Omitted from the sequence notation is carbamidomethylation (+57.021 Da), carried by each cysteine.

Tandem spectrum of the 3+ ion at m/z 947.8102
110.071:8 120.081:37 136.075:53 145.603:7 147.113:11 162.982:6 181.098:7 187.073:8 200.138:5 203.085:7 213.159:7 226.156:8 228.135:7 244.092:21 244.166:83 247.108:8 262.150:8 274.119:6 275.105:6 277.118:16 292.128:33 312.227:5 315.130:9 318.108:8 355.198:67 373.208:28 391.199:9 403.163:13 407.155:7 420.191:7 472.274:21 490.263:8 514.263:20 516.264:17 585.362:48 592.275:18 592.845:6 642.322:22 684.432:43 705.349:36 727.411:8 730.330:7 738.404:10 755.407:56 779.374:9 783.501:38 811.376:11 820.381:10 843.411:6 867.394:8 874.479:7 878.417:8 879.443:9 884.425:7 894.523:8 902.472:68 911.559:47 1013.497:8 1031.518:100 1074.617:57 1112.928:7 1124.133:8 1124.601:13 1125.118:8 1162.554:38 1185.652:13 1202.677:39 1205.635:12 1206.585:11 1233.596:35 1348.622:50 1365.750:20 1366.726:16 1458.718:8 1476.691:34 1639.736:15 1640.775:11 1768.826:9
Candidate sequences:
1) ERLDQLFEMADQYQYQVVLVEPK (confidence 0.99)
Mods: none
Monoisotopic mass: 2840.4055 Da
Precursor mass error: +1.2 ppm
Explained intensity: 82%
Precursor neutral mass: 2840.409 Da
Residues the ladder does not order: E1-D4
Assignments:
m/z 147.113: y1 +K
m/z 244.166: y2 +P
m/z 373.208: y3 +E
m/z 472.274: y4 +V
m/z 585.362: y5 +L
m/z 684.432: y6 +V
m/z 783.501: y7 +V
m/z 911.559: y8 +Q
m/z 1074.617: y9 +Y
m/z 1202.677: y10 +Q
m/z 1365.750: y11 +Y
m/z 514.263: b4
m/z 642.322: b5 +Q
m/z 755.407: b6 +L
m/z 902.472: b7 +F
m/z 1031.518: b8 +E
m/z 516.264: b8++
m/z 1162.554: b9 +M
m/z 1233.596: b10 +A
m/z 1348.622: b11 +D
m/z 1476.691: b12 +Q
m/z 1639.736: b13 +Y
m/z 820.381: b13++
m/z 226.156: y2-H2O
m/z 355.198: y3-H2O
m/z 894.523: y8-NH3
m/z 1185.652: y10-NH3
m/z 592.845: y10-H2O++
m/z 738.404: y12-H2O++
m/z 1013.497: b8-H2O
m/z 730.330: b12-NH3++
m/z 811.376: b13-H2O++
m/z 727.411: a6
m/z 874.479: a7
m/z 187.073: internal AD
m/z 200.138: internal QV-CO
m/z 203.085: internal MA
m/z 213.159: internal VL
m/z 228.135: internal QV
m/z 244.092: internal DQ
m/z 277.118: internal FE
m/z 292.128: internal QY
m/z 312.227: internal VVL
m/z 315.130: internal ADQ
m/z 391.199: internal YQV
m/z 407.155: internal DQY
m/z 420.191: internal QYQ
m/z 490.263: internal YQVV
m/z 120.081: immonium F
m/z 136.075: immonium Y

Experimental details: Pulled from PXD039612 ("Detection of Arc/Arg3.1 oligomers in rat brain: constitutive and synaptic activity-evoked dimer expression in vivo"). Biological source: Rattus norvegicus. Digestion was done with trypsin. Instrument: Orbitrap Exploris 480 (fragmentation by HCD).